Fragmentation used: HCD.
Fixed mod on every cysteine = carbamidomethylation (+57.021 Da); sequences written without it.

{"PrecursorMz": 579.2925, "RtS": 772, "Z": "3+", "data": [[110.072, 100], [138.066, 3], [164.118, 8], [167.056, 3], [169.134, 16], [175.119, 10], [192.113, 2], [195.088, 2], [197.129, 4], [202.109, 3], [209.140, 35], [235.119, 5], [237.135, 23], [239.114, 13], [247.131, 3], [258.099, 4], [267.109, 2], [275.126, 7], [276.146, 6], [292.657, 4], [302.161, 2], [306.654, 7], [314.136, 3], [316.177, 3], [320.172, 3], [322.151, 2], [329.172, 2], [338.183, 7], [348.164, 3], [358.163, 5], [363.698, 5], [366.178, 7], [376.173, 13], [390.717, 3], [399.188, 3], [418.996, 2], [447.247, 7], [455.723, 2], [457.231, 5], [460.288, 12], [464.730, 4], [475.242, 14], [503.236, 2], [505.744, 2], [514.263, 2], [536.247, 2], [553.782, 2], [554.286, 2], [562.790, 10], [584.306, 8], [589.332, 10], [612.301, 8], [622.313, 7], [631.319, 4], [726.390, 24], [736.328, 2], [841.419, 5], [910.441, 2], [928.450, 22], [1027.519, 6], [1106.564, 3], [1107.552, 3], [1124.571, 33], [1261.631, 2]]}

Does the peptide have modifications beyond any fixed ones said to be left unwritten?
No reportable modification.

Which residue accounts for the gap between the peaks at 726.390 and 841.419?
They sit 115.029 apart, and that matches aspartate (D) (residue mass 115.027).

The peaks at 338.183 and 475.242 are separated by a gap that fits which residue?
The interval measures 137.059 and matches histidine (H), residue mass 137.059.

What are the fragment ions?
175.119	y1 +R
460.288	y4 +ATL
589.332	y5 +E
726.390	y6 +H
363.698	y6^2
841.419	y7 +D
928.450	y8 +S
464.730	y8^2
1027.519	y9 +V
514.263	y9^2
1124.571	y10 +P
562.790	y10^2
1261.631	y11 +H
631.319	y11^2
237.135	b2 +HV
338.183	b3 +T
475.242	b4 +H
612.301	b5 +H
306.654	b5^2
505.744	b9^2
910.441	y8-18
455.723	y8-18^2
1106.564	y10-18
1107.552	y10-17
553.782	y10-18^2
622.313	y11-18^2
320.172	b3-18
457.231	b4-18
209.140	a2
447.247	a4
584.306	a5
169.134	internal PV-28
197.129	internal PV
235.119	internal HP
239.114	internal TH
247.131	internal HH-28
267.109	internal HE
275.126	internal HH
358.163	internal THH-18
376.173	internal THH
399.188	internal PVSD
536.247	internal PVSDH
110.072	Imm-H
554.286	y10-18^2 isotope

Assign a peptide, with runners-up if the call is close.
HVTHHPVSDHEATLR
Est. probability: 99%

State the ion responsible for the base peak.
The annotation at m/z 110.072 is Imm-H, which stands for the immonium ion of histidine.